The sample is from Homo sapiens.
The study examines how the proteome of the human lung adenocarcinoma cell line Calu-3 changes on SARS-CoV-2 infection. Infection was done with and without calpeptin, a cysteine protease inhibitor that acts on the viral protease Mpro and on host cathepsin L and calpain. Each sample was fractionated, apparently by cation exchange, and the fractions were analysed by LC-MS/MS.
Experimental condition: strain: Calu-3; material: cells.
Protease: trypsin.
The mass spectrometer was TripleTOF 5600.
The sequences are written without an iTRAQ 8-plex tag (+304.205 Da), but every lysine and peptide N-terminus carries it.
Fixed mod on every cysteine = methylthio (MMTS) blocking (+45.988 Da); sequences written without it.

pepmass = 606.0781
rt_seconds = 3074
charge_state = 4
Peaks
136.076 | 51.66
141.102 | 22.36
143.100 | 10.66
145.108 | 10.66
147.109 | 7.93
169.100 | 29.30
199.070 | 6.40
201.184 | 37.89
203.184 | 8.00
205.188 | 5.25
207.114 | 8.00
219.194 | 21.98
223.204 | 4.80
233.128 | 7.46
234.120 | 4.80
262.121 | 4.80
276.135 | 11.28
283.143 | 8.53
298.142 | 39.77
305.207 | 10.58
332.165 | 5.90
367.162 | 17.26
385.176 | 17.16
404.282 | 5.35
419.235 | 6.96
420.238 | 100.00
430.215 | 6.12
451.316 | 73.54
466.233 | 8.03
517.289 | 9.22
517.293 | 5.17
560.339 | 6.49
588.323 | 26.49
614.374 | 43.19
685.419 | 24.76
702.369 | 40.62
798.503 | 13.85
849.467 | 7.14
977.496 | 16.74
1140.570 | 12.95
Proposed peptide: DPANFQYPAESVLAYK 99%
Mods: only the fixed ones | Theoretical neutral mass: 2420.2837 Da | Error: -0.2 ppm | Explained intensity: 56% | Protein match: NAD(P)H dehydrogenase [quinone] 1 (NQO1, P15559) | Protein positions: 62-77 | Neutral mass: 2420.283 Da | Stretches of unproven order: F5-Q6, P8-V12
Annotation: y_1 +K = 451.32; y_2 +Y = 614.37; y_3 +A = 685.42; y_4 +L = 798.50; b_1 +D = 420.24; b_2 +P = 517.29; b_3 +A = 588.32; b_4 +N = 702.37; b_6 +FQ = 977.50; b_7 +Y = 1140.57; a_3 = 560.34; internal FQ = 276.14; imm Y = 136.08